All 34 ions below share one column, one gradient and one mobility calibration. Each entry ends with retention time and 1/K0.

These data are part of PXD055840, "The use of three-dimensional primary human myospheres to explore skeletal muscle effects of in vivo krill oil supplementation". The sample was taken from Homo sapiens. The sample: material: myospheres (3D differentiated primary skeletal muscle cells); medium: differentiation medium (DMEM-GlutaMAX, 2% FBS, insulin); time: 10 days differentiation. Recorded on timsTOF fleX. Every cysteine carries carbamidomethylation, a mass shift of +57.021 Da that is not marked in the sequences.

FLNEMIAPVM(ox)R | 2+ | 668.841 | 29.4 min | 0.920
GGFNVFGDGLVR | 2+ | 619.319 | 33.8 min | 0.888
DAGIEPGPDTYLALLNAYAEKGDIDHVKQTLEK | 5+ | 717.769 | 38.8 min | 0.912
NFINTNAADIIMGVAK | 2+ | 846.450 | 32.7 min | 1.077
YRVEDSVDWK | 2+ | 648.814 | 19.5 min | 0.915
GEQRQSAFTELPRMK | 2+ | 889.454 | 27.1 min | 1.081
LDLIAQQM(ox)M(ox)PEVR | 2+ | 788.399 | 24.5 min | 0.991
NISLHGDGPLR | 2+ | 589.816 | 17.7 min | 0.866
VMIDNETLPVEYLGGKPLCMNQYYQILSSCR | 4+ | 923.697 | 40.1 min | 0.913
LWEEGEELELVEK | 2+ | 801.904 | 32.3 min | 1.024
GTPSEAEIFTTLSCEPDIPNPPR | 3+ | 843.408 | 35.8 min | 0.997
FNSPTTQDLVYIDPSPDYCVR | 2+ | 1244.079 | 33.6 min | 1.240
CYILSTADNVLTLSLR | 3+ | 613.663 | 40.7 min | 0.870
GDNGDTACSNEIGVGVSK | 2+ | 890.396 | 15.9 min | 1.004
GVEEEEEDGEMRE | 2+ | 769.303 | 12.2 min | 0.935
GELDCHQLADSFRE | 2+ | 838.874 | 22.9 min | 1.019
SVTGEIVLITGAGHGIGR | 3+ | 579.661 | 31.8 min | 0.889
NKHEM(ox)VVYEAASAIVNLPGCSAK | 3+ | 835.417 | 29.4 min | 1.043
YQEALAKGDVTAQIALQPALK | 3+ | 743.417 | 28.6 min | 0.986
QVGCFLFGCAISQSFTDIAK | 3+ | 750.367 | 41.7 min | 0.961
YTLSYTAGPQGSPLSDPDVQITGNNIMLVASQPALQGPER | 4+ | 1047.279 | 39.9 min | 1.122
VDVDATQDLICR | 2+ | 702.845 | 24.9 min | 0.932
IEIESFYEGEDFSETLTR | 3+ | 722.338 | 36.1 min | 0.932
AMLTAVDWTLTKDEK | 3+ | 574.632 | 30.6 min | 0.857
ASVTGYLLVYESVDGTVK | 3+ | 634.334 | 37.2 min | 0.895
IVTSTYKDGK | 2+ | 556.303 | 6.6 min | 0.859
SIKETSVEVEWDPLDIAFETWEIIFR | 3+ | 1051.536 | 42.2 min | 1.038
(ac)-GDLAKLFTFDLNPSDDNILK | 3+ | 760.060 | 32.0 min | 0.931
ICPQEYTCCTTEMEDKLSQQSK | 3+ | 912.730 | 25.4 min | 1.014
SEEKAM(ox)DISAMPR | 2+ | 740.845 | 21.5 min | 0.984
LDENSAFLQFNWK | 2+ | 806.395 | 36.3 min | 1.013
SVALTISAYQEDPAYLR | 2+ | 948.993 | 32.2 min | 1.121
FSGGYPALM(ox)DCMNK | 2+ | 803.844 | 24.2 min | 1.006
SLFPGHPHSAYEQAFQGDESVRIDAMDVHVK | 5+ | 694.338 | 28.0 min | 0.934